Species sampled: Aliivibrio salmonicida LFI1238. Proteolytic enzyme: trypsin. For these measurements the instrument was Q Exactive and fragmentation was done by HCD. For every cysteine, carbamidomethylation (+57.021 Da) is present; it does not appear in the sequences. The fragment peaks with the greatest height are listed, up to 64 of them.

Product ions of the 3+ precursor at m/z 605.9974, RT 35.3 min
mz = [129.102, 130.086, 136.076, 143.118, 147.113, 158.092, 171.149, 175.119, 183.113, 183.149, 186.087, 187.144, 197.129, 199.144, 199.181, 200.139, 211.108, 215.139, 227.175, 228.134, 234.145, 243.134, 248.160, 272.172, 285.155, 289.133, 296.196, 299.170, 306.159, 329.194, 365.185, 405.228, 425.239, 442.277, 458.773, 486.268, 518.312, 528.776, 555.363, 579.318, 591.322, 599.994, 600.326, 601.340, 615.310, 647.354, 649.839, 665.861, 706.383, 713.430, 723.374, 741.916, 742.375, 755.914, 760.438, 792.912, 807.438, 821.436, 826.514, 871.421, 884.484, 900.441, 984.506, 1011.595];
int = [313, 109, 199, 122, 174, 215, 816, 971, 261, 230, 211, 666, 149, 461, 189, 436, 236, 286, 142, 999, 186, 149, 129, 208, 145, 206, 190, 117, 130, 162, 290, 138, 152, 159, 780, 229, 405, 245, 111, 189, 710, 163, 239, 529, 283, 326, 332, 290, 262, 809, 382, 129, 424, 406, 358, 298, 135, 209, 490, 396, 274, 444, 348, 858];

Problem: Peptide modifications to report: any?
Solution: Negative.

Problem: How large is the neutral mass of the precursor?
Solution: 1814.970 Da, obtained as 3 × (m/z − 1.00728).

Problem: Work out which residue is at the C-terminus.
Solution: Arginine, i.e. R.

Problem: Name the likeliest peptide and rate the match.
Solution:
#1 TLRDELGDRLEIVMR	very high, 99%

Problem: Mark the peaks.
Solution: y1 (175.12); y2 (306.16); y3 (405.23); y4 (518.31); y5 (647.35); y6 (760.44); y7^2 (458.77); y10^2 (601.34); y11^2 (665.86); y12^2 (723.37); b2 (215.14); b4 (486.27); b5 (615.31); b8 (900.44); b9^2 (528.78); b11^2 (649.84); b12^2 (706.38); b13^2 (755.91); b14^2 (821.44); y1-17 (158.09); y2-17 (289.13); y13-17^2 (792.91); b2-18 (197.13); a2 (187.14); prec-18^3 (599.99); prec-17^3 (600.33); internal EL (243.13)